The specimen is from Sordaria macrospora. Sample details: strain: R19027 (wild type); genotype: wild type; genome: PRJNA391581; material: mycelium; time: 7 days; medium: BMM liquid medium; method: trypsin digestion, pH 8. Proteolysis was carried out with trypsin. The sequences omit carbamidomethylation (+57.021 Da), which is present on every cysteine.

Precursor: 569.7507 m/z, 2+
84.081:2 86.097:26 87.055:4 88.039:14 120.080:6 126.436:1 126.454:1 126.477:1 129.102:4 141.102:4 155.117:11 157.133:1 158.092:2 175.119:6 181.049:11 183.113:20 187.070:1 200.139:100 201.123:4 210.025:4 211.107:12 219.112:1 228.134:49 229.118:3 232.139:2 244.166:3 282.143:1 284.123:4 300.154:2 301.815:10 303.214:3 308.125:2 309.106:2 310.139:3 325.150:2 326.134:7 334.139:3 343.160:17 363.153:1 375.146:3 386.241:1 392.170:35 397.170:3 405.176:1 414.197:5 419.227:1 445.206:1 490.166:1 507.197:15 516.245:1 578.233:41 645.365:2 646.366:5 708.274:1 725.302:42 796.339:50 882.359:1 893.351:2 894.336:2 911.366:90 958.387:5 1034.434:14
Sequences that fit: {"NLDAFADCGR": "99%"}
Modified residues: only the fixed ones
Chemical formula: C46H71N15O17S
Calculated monoisotopic mass: 1137.4873 Da
Explained intensity: 82%
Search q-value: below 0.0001
Order taken from the database: N1-L2
Interpreted peaks:
84.081 2 ?
86.097 26 imm(L/I)
87.055 4 a1
88.039 14 imm(D)
120.080 6 imm(F)
126.436 1 ?
126.454 1 ?
126.477 1 ?
129.102 4 ?
141.102 4 ?
155.117 11 ?
157.133 1 ?
158.092 2 y1-NH3
175.119 6 y1
181.049 11 ?
183.113 20 ?
187.070 1 int(DA)
200.139 100 a2
201.123 4 int(LD-CO)
210.025 4 ?
211.107 12 b2-NH3
219.112 1 int(AF)
228.134 49 b2
229.118 3 int(LD)
232.139 2 y2
244.166 3 ?
282.143 1 ?
284.123 4 ?
300.154 2 int(LDA)
301.815 10 ?
303.214 3 ?
308.125 2 ?
309.106 2 ?
310.139 3 ?
325.150 2 b3-H2O
326.134 7 b3-NH3
334.139 3 int(DAF)
343.160 17 b3
363.153 1 y6(2+)
375.146 3 y3-NH3
386.241 1 ?
392.170 35 y3
397.170 3 b4-NH3
405.176 1 int(DAFA)
414.197 5 b4
419.227 1 ?
445.206 1 ?
490.166 1 y4-NH3
507.197 15 y4
516.245 1 ?
578.233 41 y5
645.365 2 ?
646.366 5 ?
708.274 1 y6-NH3
725.302 42 y6
796.339 50 y7
882.359 1 ?
893.351 2 y8-H2O
894.336 2 y8-NH3
911.366 90 y8
958.387 5 ?
1034.434 14 ?